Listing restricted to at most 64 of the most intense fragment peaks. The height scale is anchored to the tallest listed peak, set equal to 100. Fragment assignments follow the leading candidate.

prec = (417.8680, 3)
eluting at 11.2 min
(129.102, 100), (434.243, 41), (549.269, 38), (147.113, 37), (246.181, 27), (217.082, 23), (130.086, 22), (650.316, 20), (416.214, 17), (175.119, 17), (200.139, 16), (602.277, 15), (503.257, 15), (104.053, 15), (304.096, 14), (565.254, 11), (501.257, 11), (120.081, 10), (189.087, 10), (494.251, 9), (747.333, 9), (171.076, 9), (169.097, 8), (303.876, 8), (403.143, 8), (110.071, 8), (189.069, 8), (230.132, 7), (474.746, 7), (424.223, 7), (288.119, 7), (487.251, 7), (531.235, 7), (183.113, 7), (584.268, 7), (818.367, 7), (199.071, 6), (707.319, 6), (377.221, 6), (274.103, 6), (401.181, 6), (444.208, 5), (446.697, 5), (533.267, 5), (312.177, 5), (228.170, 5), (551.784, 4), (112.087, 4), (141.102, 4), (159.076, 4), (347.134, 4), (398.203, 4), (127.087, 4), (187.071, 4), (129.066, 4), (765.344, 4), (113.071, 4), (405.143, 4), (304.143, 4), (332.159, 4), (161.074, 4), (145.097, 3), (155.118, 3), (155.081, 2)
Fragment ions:
y1-H2O	129.10
y4	434.24
y5	549.27
y1	147.11
y2	246.18
internal-TN(+0.98)	217.08
y1-NH3	130.09
y6	650.32
b4	416.21
b2	200.14
b6	602.28
M immonium	104.05
internal-DGM	304.10
internal-TN(+0.98)-CO	189.09
y7-H2O	747.33
internal-TN(+0.98)AD	403.14
internal-GM	189.07
internal-TN(+0.98)A	288.12
b5	487.25
b2-NH3	183.11
b6-H2O	584.27
internal-TN(+0.98)-H2O	199.07
y3	377.22
internal-TDG	274.10
y2-H2O	228.17
internal-N(+0.98)A-CO	159.08
b4-H2O	398.20
internal-N(+0.98)A	187.07
y7	765.34
internal-TDGM	405.14
internal-GM-CO	161.07
Likeliest peptide: AKTN(+0.98)ADTDGMVK
Estimated probability: 98%
Modifications: deamidation on N4
Elemental formula: C50H86N14O21S
Precursor mass error: +0.7 ppm
Matched intensity: 69%
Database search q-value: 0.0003
From protein: Dihydrolipoyl dehydrogenase, mitochondrial (DLD, P09622)
Location: 429-440
Taxon: Homo sapiens
Neutral mass: 1250.582 Da
Stretches of unproven order: A1-K2, T3-N4

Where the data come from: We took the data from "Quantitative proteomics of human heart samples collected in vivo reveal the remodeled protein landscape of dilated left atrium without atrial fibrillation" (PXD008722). The material is from Homo sapiens. Deep label-free proteomics of cardiac biopsies taken during mitral valve surgery from patients with mitral valve regurgitation and dilated left atrium but no atrial fibrillation, comparing right atrium, left atrium and left ventricle. These runs cover only right atrial biopsies from three individuals, each pre-fractionated into 12 high-pH fractions. The digesting enzyme was trypsin. Precursors were fragmented using HCD; instrument: Q Exactive.